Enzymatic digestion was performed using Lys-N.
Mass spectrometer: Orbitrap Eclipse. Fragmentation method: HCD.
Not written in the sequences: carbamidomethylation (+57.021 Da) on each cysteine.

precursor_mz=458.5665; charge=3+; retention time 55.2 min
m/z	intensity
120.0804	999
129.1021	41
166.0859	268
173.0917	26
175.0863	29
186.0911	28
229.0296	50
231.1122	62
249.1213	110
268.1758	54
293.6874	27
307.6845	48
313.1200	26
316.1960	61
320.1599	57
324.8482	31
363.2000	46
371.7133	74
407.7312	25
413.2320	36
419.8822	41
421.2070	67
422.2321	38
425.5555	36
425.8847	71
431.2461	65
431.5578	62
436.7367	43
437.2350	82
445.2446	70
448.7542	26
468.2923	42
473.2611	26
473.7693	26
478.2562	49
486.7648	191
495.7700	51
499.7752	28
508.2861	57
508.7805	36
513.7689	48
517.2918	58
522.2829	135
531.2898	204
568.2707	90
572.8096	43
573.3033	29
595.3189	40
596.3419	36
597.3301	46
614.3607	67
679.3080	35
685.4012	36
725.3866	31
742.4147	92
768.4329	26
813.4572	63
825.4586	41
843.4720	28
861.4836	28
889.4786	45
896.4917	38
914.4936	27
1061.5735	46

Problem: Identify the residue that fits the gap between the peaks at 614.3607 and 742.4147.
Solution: The observed gap, 128.0540, agrees with the residue mass of glutamine (Q), 128.0586.

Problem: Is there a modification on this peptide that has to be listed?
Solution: Yep: oxidation on M10.

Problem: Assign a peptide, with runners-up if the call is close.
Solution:
* KRISEQFTAM[+15.9949]F (confidence 0.99)

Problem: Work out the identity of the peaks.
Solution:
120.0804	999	Imm-F
129.1021	41	none
166.0859	268	y1
173.0917	26	internal TA
175.0863	29	none
186.0911	28	none
229.0296	50	none
231.1122	62	none
249.1213	110	y2-CH4SO
268.1758	54	b2-NH3
293.6874	27	none
307.6845	48	b5 2+
313.1200	26	y2
316.1960	61	none
320.1599	57	y3-CH4SO
324.8482	31	none
363.2000	46	b6-NH3 2+
371.7133	74	b6 2+
407.7312	25	none
413.2320	36	none
419.8822	41	none
421.2070	67	y4-CH4SO
422.2321	38	none
425.5555	36	none
425.8847	71	none
431.2461	65	none
431.5578	62	none
436.7367	43	b7-NH3 2+
437.2350	82	precursor-CH4SO 3+
445.2446	70	b7 2+
448.7542	26	none
468.2923	42	b4-NH3
473.2611	26	none
473.7693	26	none
478.2562	49	none
486.7648	191	b8-H2O 2+
495.7700	51	b8 2+
499.7752	28	none
508.2861	57	none
508.7805	36	none
513.7689	48	none
517.2918	58	none
522.2829	135	b9-H2O 2+
531.2898	204	b9 2+
568.2707	90	none
572.8096	43	none
573.3033	29	none
595.3189	40	none
596.3419	36	none
597.3301	46	b5-NH3
614.3607	67	b5
679.3080	35	none
685.4012	36	none
725.3866	31	b6-NH3
742.4147	92	b6
768.4329	26	none
813.4572	63	none
825.4586	41	none
843.4720	28	none
861.4836	28	none
889.4786	45	b7
896.4917	38	none
914.4936	27	none
1061.5735	46	b9

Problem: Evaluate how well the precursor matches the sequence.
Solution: From the calculated m/z, 458.5676, an error of -2.4 ppm follows.

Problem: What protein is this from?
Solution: Tubulin beta-3 chain (TUBB3, Q13509), residues 379 to 389; it is shared, with other genes numbering 5.

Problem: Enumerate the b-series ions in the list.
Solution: b5, b6, b7, b8 and b9.

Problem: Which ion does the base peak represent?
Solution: For m/z 120.0804, the assignment is Imm-F: the immonium ion of phenylalanine.